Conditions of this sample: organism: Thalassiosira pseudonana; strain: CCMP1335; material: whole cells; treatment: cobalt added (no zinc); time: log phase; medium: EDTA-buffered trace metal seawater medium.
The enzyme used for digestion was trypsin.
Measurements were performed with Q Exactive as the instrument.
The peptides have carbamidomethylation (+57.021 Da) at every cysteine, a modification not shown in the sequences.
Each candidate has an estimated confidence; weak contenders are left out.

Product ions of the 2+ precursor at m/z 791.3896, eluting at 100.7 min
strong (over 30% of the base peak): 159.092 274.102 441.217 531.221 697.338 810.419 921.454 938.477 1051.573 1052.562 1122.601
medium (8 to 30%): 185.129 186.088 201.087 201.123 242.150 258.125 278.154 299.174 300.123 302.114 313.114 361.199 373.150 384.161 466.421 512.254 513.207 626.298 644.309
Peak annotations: 278.154 -> y(2)+ | 441.217 -> y(3)+ | 512.254 -> y(4)+ | 697.338 -> y(6)+ | 810.419 -> y(7)+ | 938.477 -> y(8)+ | 1051.573 -> y(9)+ | 1122.601 -> y(10)+ | 274.102 -> b(3)+ | 531.221 -> b(5)+ | 644.309 -> b(6)+ | 921.454 -> y(8)-NH3+ | 513.207 -> b(5)-H2O+ | 626.298 -> b(6)-H2O+ | 185.129 -> AL internal | 186.088 -> GQ internal | 242.150 -> LQ internal | 258.125 -> WA internal | 299.174 -> QIG internal | 302.114 -> DW internal | 373.150 -> DWA internal | 159.092 -> imm W
What it could be:
1) TGDWALQIGQAYMK - 99%
Modifications: none; Formula: C71H108N18O21S; Error: -0.7 ppm; From protein: Clathrin heavy chain (CHC, B8C8U9); Location: 1459-1472; Precursor neutral mass: 1580.765 Da